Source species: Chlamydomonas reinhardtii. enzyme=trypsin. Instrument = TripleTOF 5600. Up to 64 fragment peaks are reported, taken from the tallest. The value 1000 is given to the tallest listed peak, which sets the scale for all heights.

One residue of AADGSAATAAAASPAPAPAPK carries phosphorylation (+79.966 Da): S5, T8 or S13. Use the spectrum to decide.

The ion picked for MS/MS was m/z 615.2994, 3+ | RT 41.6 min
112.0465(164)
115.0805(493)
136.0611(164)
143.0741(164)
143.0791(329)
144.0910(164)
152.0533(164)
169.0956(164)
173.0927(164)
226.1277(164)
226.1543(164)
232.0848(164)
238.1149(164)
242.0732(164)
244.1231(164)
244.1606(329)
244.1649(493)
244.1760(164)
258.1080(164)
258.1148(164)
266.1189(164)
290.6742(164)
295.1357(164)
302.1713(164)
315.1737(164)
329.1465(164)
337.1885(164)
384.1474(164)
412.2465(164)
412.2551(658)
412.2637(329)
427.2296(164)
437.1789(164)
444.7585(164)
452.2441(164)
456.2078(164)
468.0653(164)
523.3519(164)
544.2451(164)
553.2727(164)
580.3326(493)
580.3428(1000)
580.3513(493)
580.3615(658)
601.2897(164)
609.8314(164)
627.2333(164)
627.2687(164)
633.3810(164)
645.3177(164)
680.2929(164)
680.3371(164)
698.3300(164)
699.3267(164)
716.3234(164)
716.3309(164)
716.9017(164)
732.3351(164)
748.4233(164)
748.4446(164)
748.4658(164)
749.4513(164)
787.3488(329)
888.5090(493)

For b9 at 716.3234 and b10 at 787.3488, S13 gives a match and placement on T8 gives none. The modification must be on S13, not on S5, to fit b7 at 544.2451, b9 at 716.3234 and b10 at 787.3488. The site is S13: AADGSAATAAAAS[+79.9663]PAPAPAPK.

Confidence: high, 99%
Fragment assignments: 143.0791 -> b2, 226.1543 -> y2-H2O, 244.1649 -> y2, 258.1080 -> b3, 290.6742 -> y6^2, 337.1885 -> PAPA internal, 384.1474 -> b5-H2O, 412.2551 -> y4, 444.7585 -> y10-H3PO4^2, 544.2451 -> b7, 580.3428 -> y6, 627.2687 -> b8-H2O, 716.3234 -> b9, 748.4446 -> y8, 787.3488 -> b10, 888.5090 -> y10-H3PO4